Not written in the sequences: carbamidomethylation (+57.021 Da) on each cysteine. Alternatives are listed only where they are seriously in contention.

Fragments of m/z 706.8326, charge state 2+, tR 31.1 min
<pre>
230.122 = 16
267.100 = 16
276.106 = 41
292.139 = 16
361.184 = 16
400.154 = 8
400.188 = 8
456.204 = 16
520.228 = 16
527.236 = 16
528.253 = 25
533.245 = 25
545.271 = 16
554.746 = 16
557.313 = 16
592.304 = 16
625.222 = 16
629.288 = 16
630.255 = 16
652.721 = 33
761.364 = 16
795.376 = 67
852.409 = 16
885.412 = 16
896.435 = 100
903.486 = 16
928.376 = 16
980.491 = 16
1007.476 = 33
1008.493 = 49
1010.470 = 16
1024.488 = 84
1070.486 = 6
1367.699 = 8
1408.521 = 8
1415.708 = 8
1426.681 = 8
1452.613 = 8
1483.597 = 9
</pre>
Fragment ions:
545.271 y4
795.376 y6 +SY
896.435 y7 +T
1024.488 y8 +Q
276.106 b3 +MGS
400.188 y3-NH3
528.253 y4-NH3
1007.476 y8-NH3
Top hit: MGSIQTSYQQNR
Estimated probability: 90%
PTMs: none
Monoisotopic mass: 1411.6514 Da
Share of listed intensity explained: 43%
Neutral mass: 1411.651 Da
Stretches of unproven order: M1-S3, S7-Y8, Q9-R12

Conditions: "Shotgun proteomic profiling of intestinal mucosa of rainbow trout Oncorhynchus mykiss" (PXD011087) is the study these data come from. The sample material stems from Oncorhynchus mykiss. Sample details: material: posterior intestinal mucosa; treatment: mock exposure (sterile tryptic soya broth); time: 3 days post exposure; extract: FASP tryptic digest. Digestion: trypsin. The experiment used TripleTOF 5600 as its mass spectrometer.